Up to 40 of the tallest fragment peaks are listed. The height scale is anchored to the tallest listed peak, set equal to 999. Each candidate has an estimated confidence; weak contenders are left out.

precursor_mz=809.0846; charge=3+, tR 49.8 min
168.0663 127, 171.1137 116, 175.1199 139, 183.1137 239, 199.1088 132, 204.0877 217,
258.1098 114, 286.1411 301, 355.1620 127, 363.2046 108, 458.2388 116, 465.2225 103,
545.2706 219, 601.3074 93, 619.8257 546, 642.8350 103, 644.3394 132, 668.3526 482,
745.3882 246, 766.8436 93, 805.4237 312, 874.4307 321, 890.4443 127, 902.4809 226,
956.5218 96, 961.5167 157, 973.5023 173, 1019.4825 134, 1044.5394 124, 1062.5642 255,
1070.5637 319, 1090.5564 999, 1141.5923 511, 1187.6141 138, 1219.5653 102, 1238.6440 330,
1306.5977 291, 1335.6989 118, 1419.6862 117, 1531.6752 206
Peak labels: [(1090.5564, "b9+"), (619.8257, "y12++"), (1141.5923, "y11+"), (668.3526, "y13++"), (1238.6440, "y12+"), (874.4307, "y8+"), (1070.5637, "y20++"), (286.1411, "b2+"), (1062.5642, "a9+"), (745.3882, "y7+"), (545.2706, "y5+"), (973.5023, "y9+"), (961.5167, "b8+"), (175.1199, "y1+"), (1187.6141, "b10+"), (644.3394, "y6+"), (1044.5394, "y10+"), (1335.6989, "y13+"), (458.2388, "y4+"), (171.1137, "b1+"), (363.2046, "int. PPPA"), (642.8350, "b11++")]
Putative peptide: (cam)-LDPRPPVEEPPPAVETVSPEGR
Confidence: high
Modifications: carbamidomethylation on the N-terminus
Elemental formula: C106H169N29O36
Explained intensity: 68%
Observed mass: 2424.232 Da
Order not fixed by the main ion series: P3-E8, P19-G21

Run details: Proteins were proteolysed with trypsin. Which instrument and fragmentation? Orbitrap Fusion and HCD.